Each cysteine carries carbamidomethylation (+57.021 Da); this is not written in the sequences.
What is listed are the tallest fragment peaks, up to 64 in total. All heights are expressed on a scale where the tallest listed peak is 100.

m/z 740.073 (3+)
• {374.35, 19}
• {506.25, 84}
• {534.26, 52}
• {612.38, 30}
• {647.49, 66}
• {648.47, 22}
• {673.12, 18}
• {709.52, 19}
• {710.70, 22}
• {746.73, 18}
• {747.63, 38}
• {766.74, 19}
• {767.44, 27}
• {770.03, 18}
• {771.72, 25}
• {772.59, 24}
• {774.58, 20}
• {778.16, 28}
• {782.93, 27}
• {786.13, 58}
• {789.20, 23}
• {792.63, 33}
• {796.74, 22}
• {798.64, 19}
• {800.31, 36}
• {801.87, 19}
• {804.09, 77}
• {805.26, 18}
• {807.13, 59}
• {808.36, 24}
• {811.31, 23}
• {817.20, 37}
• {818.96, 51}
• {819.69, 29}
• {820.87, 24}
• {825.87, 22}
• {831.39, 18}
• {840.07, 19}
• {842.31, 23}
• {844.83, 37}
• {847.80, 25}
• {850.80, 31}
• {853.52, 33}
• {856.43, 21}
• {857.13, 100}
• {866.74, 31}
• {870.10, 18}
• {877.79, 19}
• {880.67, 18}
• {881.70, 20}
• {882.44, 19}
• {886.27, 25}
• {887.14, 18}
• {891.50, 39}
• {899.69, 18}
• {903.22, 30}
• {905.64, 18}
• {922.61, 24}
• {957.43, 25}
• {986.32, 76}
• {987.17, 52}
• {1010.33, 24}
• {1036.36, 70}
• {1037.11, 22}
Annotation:
- y(4), 374.35
- y(5) +C, 534.26
- y(6) +L, 647.49
- y(15) 2+, 801.87
- y(6) isotope, 648.47
Candidate: VFSLAVNLIAIDSQ[Deamidated]VLCGAVK, probability 0.55 or VFSLAVNLIAIDSQVLCGAVK at M+1, probability 0.20 or VFSLAVN[Deamidated]LIAIDSQVLCGAVK, probability 0.10 or something unlisted, probability 0.15
Organism: Homo sapiens
Precursor neutral mass: 2217.197 Da

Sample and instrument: Organism: Homo sapiens. Protease for the digest: trypsin. Run on LTQ Orbitrap Velos, fragmented with CID. The fragment scans are low resolution (about ±0.5 m/z).